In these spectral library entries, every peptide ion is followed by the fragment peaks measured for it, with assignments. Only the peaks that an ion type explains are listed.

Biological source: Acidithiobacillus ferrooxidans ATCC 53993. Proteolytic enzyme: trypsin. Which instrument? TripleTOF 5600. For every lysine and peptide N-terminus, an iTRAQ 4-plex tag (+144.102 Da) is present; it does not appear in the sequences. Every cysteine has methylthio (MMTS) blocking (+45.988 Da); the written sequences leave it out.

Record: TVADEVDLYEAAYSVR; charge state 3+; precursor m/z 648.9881
874.424;9999 (b(7))
660.328;7538 (b(5))
531.289;6899 (b(4))
666.354;5746 (y(6))
795.392;5512 (y(7))
136.078;4382 (Y immonium)
958.456;4323 (y(8))
595.317;2929 (y(5))
524.276;2236 (y(4))
416.262;2174 (b(3))
759.389;1931 (b(6))
345.226;1908 (b(2))
246.161;1897 (b(1))
987.497;1572 (b(8))
361.218;1297 (y(3))
293.113;1232 (internal-YE)
632.336;1053 (a(5))
777.388;1051 (y(7)-H2O)
175.122;989 (y(1))
218.165;815 (a(1))
1071.542;751 (y(9))
1186.555;693 (y(10))
344.193;674 (y(3)-NH3)
507.256;590 (y(4)-NH3)
364.150;563 (internal-YEA)
257.166;538 (y(2)-NH3)
856.408;517 (b(7)-H2O)
317.233;502 (a(2))
274.188;429 (y(2))
388.271;385 (a(3))
940.448;329 (y(8)-H2O)
731.398;310 (a(6))
393.178;297 (internal-AAYS)
158.093;287 (y(1)-NH3)
642.319;273 (b(5)-H2O)
215.104;269 (internal-VD)
513.271;261 (b(4)-H2O)
435.186;256 (internal-YEAA)
327.216;251 (b(2)-H2O)
741.389;245 (b(6)-H2O)
578.288;244 (y(5)-NH3)
306.146;230 (internal-AAY)
277.155;195 (internal-LY)
298.160;127 (y(5)++)
969.488;123 (b(8)-H2O)
1150.581;117 (b(9))
506.272;109 (y(4)-H2O)
Confidence in the match: firm, 99%

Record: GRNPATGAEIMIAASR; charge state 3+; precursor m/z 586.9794
648.351;9999 (y(6))
404.228;6933 (y(4))
970.517;6777 (a(9))
998.508;6767 (b(9))
455.251;5898 (b(3)-NH3)
517.306;5869 (y(5))
761.424;4113 (y(7))
798.429;4025 (b(7))
245.129;3852 (y(2)-NH3)
869.464;3159 (b(8))
472.278;3042 (b(3))
435.238;2531 (b(8)++)
890.486;2469 (y(8))
640.360;2374 (b(5))
175.122;2373 (y(1))
872.469;2263 (y(8)-H2O)
1119.565;1919 (y(11))
285.165;1788 (b(4)++)
444.278;1769 (a(3))
1018.527;1725 (y(10))
387.196;1710 (y(4)-NH3)
980.482;1697 (b(9)-H2O)
741.401;1637 (b(6))
1111.578;1632 (b(10))
556.297;1554 (b(10)++)
623.344;1362 (b(5)-NH3)
723.409;1266 (b(6)-H2O)
315.179;1175 (y(3)-H2O)
333.188;1175 (y(3))
262.147;1008 (y(2))
552.287;1005 (b(4)-NH3)
1242.652;992 (b(11))
852.427;889 (b(8)-NH3)
961.502;871 (y(9))
781.404;811 (b(7)-NH3)
569.327;745 (b(4))
631.315;731 (y(6)-NH3)
1287.696;666 (y(13))
Confidence in the match: firm, 99%